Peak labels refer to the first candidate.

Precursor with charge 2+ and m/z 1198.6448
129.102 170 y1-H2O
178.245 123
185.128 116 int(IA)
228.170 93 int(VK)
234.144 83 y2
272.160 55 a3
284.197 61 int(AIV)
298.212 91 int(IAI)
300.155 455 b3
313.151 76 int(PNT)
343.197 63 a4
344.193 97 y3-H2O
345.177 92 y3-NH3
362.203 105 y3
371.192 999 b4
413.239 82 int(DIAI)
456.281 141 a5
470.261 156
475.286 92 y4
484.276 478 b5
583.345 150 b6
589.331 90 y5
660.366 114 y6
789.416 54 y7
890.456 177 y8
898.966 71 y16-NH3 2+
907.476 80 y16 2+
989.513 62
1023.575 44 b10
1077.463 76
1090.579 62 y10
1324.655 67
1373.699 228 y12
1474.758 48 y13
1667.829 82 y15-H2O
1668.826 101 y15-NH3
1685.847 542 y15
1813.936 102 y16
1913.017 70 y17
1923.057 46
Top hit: ADIAIVKPNTPWTVTEANIQSK - 99%
Modified residues: none; Bonds covered: 15 of 21; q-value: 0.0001

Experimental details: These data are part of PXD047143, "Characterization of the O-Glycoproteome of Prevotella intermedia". The biological source of the sample is Prevotella intermedia ATCC 25611 = DSM 20706. The sample: strain: ATCC 25611. The proteins underwent trypsin digestion. The spectra were recorded on Orbitrap Fusion Lumos.